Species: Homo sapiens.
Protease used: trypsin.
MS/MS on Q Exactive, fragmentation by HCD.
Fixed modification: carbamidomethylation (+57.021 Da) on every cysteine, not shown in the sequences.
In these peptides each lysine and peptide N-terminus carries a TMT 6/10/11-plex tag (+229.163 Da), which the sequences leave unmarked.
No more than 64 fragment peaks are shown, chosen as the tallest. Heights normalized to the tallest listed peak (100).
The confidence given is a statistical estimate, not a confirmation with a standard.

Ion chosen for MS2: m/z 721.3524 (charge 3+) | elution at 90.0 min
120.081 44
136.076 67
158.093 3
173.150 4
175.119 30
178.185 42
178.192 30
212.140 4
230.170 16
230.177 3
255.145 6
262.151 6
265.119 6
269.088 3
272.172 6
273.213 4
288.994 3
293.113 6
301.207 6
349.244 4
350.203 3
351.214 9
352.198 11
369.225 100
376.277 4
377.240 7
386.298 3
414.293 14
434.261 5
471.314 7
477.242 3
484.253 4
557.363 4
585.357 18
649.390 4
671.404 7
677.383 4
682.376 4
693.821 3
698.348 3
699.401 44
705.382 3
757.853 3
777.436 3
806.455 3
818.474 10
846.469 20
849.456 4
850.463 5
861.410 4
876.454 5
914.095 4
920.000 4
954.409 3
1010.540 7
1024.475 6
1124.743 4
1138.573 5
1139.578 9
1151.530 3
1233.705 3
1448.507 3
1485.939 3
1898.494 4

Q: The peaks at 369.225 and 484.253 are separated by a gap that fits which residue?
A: Between the peaks lies a gap of 115.028, matching aspartate (D), for which the residue mass is 115.027.

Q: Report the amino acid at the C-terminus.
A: R (arginine).

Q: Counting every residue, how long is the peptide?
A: It has 16 residues.

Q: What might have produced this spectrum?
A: ALGNNFYEYYVDDPPR
Conf.: secure

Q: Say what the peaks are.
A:
m/z 175.12: y1
m/z 272.17: y2
m/z 369.23: y3
m/z 484.25: y4
m/z 698.35: y6
m/z 861.41: y7
m/z 1024.48: y8
m/z 301.21: b1
m/z 414.29: b2
m/z 471.31: b3
m/z 585.36: b4
m/z 699.40: b5
m/z 846.47: b6
m/z 1138.57: b8
m/z 158.09: y1-NH3
m/z 255.15: y2-NH3
m/z 351.21: y3-H2O
m/z 352.20: y3-NH3
m/z 682.38: b5-NH3
m/z 273.21: a1
m/z 386.30: a2
m/z 557.36: a4
m/z 671.40: a5
m/z 818.47: a6
m/z 265.12: internal YE-CO
m/z 293.11: internal YE
m/z 120.08: imm(F)
m/z 136.08: imm(Y)
m/z 230.17: whole tag

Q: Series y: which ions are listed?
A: y1, y2, y3, y4, y6, y7 and y8.

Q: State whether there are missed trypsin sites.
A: No, none.

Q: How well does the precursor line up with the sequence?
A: Error in ppm: +1.6 (calculated m/z 721.3513).